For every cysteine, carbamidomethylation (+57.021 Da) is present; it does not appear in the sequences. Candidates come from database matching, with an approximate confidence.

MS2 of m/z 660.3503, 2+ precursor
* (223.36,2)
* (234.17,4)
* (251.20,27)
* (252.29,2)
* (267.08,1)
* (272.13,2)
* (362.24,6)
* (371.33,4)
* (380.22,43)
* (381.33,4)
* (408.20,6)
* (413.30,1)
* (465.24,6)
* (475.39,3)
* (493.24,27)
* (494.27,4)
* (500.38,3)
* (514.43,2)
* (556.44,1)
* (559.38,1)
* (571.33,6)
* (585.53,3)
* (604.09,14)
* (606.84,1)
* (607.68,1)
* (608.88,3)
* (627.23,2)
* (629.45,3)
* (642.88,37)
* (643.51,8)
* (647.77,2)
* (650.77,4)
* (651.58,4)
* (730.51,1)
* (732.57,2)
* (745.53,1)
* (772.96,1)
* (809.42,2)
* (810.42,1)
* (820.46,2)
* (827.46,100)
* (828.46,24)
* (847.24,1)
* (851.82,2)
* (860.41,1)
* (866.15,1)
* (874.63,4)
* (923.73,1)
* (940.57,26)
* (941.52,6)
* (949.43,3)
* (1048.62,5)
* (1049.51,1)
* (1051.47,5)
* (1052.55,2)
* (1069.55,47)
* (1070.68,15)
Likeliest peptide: LHEIPTEEVPR, probability 0.99
Modified residues: none; Elemental formula: C58H94N16O19; Precursor error: -1.6 ppm; Matched intensity: 76%; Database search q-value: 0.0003; Precursor neutral mass: 1318.686 Da; Order not fixed by the main ion series: P5-T6, P10-R11
Assigned peaks: y7 = 827.46 | y9 = 1069.55 | b3 = 380.22 | b4 = 493.24 | b2 = 251.20 | y8 = 940.57 | y7+i = 828.46 | y9+i = 1070.68 | y10²⁺ = 604.09 | a4 = 465.24 | y8+i = 941.52 | b3-H2O = 362.24 | b9 = 1048.62 | b2-NH3 = 234.17 | y3 = 371.33 | b3+i = 381.33 | b4+i = 494.27 | y4 = 500.38 | b8 = 949.43 | y5 = 629.45 | b4-H2O = 475.39 | b7 = 820.46 | b9+i = 1049.51

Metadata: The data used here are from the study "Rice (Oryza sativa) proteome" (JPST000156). Biological source: Oryza sativa. Sample conditions: material: undifferentiated cultured cells; extract: tryptic digest. Proteolysis was carried out with trypsin. Measured on LTQ Orbitrap. Fragment tolerance: 0.5 m/z.